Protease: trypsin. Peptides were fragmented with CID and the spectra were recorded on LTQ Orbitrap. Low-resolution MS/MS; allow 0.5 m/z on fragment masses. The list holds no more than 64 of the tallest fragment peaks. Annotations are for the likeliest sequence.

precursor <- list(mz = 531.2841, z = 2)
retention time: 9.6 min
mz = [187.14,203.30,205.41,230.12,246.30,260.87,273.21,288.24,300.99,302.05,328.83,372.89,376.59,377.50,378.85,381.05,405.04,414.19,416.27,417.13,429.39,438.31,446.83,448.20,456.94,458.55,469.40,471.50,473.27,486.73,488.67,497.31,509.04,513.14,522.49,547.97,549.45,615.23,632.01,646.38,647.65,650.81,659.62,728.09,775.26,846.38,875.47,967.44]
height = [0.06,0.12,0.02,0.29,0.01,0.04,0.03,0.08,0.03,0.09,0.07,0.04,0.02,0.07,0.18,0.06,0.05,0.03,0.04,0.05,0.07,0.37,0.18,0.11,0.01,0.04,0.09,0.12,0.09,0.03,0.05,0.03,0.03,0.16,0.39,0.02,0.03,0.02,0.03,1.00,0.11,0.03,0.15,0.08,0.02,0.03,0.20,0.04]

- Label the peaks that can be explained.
  448.20,y4
549.45,y5
646.38,y6
875.47,y8
438.31,y8^2
187.14,b2
288.24,b3
416.27,b4
513.14,b5
378.85,y7-H2O^2
522.49,p-H2O^2

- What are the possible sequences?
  {"SVTQPTATTR": 0.99}